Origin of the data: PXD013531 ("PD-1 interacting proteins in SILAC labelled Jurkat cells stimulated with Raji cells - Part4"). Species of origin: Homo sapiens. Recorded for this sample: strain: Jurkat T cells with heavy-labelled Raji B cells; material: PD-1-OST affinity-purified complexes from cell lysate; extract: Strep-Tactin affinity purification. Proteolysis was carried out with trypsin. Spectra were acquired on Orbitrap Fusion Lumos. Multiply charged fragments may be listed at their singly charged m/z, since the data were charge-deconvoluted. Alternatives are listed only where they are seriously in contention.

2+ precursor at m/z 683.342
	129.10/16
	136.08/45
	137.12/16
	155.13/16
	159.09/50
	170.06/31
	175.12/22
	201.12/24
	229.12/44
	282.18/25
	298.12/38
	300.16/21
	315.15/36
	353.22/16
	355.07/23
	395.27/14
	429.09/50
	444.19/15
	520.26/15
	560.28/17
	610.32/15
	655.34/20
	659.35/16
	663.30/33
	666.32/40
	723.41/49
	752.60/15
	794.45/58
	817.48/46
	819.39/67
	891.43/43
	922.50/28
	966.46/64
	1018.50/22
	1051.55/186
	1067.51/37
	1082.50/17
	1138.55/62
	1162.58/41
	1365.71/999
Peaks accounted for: y2 +PR(+10.01) 282.18 | y3 +A 353.22 | y5 +EQ 610.32 | y6 +L 723.41 | y7 +A 794.45 | y8 +Q 922.50 | y9 +E 1051.55 | b2 +WQ 315.15 | b3 +E 444.19 | y10-NH3 1162.58 | b2-NH3 298.12 | immonium W 159.09
Rank 1: WQEQALEQAPR(+10.01) 99%
Chemical formula: C53[13C]6H90N14[15N]4O19 | Explained intensity: 23% | Bonds covered: 7 of 10 | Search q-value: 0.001 | Protein match: Taperin (TPRN, Q4KMQ1) | Species: Homo sapiens | Residues whose order the peaks leave open: W1-Q2, E7-Q8, P10-R11